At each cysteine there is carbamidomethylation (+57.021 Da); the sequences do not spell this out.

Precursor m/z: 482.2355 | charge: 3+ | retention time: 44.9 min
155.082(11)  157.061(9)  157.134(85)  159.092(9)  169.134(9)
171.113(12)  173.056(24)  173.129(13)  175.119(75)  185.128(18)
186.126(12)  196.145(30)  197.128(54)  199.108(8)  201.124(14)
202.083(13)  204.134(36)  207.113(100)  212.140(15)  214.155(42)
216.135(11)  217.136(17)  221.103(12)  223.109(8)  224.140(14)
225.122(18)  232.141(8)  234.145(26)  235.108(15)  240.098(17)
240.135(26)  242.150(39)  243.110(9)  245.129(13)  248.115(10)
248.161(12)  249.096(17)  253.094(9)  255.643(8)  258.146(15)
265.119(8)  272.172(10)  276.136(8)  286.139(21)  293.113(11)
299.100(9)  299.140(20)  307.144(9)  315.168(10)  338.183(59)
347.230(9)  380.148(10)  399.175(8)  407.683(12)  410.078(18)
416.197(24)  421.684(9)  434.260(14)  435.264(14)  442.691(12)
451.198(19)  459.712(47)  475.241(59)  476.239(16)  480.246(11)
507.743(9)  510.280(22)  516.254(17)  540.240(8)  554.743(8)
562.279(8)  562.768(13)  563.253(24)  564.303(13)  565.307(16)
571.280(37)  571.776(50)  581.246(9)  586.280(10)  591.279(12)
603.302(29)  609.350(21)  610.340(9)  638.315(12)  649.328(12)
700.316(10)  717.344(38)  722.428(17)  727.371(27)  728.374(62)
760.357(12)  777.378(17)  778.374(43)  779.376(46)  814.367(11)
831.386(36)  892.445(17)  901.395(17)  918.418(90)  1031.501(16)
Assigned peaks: 918.418 -> y7, 175.119 -> y1, 338.183 -> y2, 475.241 -> y3, 571.776 -> y9-NH3++, 459.712 -> y7++, 717.344 -> y5, 571.280 -> y9-H2O++, 831.386 -> y6, 603.302 -> y4, 416.197 -> y6++, 173.056 -> b2, 286.139 -> b3, 451.198 -> y7-NH3++, 516.254 -> y8++, 901.395 -> y7-NH3, 1031.501 -> y8, 258.146 -> a3, 407.683 -> y6-NH3++, 814.367 -> y6-NH3, 315.168 -> internal LSN, 586.280 -> y4-NH3, 700.316 -> y5-NH3, 507.743 -> y8-NH3++
Peptide call: DGIQLSNNQHYR
Reliability: secure
Other possibilities: n/a
Mods: none
Monoisotopic mass: 1443.6855 Da
Matched intensity: 34%

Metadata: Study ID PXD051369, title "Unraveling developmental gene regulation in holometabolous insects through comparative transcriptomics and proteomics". The sample was taken from Bombyx mori. The protease used was trypsin. The instrument was Orbitrap Exploris 480, and the fragmentation method was HCD.